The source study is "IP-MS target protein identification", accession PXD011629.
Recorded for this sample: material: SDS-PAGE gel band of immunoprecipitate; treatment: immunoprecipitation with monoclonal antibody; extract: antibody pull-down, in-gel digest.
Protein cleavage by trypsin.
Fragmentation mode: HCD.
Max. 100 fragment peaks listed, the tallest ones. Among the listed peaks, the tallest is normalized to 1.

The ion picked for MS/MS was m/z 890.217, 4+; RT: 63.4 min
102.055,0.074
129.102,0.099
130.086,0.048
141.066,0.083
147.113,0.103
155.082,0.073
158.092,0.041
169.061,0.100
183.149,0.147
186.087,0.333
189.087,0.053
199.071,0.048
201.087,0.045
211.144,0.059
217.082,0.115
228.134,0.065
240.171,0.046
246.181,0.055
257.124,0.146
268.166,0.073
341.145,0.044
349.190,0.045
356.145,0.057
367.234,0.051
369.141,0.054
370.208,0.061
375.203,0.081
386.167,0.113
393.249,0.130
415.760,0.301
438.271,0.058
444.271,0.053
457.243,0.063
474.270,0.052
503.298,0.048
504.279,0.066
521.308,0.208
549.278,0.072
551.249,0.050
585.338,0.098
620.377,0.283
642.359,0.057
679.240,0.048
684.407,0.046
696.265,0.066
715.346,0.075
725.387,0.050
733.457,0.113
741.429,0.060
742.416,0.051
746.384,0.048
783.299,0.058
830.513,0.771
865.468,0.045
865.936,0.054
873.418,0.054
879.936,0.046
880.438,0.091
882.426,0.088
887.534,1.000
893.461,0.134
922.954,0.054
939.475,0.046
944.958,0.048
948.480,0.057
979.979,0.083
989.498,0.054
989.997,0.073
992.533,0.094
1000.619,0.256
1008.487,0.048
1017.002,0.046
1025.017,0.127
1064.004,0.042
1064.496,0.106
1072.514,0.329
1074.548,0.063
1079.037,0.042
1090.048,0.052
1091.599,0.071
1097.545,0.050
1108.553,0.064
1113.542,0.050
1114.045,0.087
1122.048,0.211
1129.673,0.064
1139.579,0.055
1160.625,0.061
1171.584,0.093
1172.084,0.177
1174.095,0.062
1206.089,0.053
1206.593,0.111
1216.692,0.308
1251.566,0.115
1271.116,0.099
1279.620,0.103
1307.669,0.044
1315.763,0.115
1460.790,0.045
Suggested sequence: ANAEYM(ox)SPSGKVPFIHVGNQVVSELGPIVQFVK (0.99)
Modifications: oxidation on M6; Explained intensity: 75%; Source protein: Metaxin-2 (MTX2, O75431); Position in protein: 61-93; Species: Homo sapiens; Residues whose order the peaks leave open: A1-N2, Y5-M6, P8-V12, P13-H16, G18-N19, S23-E24
Annotation:
| m/z | ion |
|---|---|
| 102.055 | E immonium |
| 129.102 | y1-18 |
| 130.086 | y1-17 |
| 147.113 | y1 |
| 155.082 | int(GP) |
| 158.092 | a2 |
| 169.061 | b2-17 |
| 183.149 | int(PI-28) |
| 186.087 | b2 |
| 189.087 | int(SE-28) |
| 199.071 | int(SE-18) |
| 201.087 | int(AE) |
| 211.144 | int(PI) |
| 217.082 | int(SE) |
| 228.134 | int(QV) |
| 246.181 | y2 |
| 257.124 | b3 |
| 268.166 | int(LGP) |
| 367.234 | y6^2 |
| 369.141 | b4-17 |
| 370.208 | int(PSGK) |
| 375.203 | int(VQF) |
| 386.167 | b4 |
| 393.249 | y3 |
| 415.760 | y7^2 |
| 438.271 | int(PIVQ) |
| 444.271 | y8^2 |
| 474.270 | int(VQFV) |
| 503.298 | y4-18 |
| 504.279 | y4-17 |
| 521.308 | y4 |
| 585.338 | int(PIVQF) |
| 620.377 | y5 |
| 679.240 | b6-17 |
| 684.407 | int(PIVQFV) |
| 696.265 | b6 |
| 715.346 | b20^3 |
| 733.457 | y6 |
| 783.299 | b7 |
| 830.513 | y7 |
| 873.418 | b16^2 |
| 887.534 | y8 |
| 922.954 | b17^2 |
| 1000.619 | y9 |
| 1008.487 | b19^2 |
| 1064.004 | b20-17^2 |
| 1072.514 | b20^2 |
| 1113.542 | b21-17^2 |
| 1114.045 | b21-17^2 isotope |
| 1122.048 | b21^2 |
| 1171.584 | b22^2 |
| 1172.084 | b22^2 isotope |
| 1206.089 | b23-18^2 |
| 1206.593 | b23-17^2 |
| 1216.692 | y11 |
| 1251.566 | b12 |
| 1271.116 | b24-17^2 |
| 1279.620 | b24^2 |
| 1315.763 | y12 |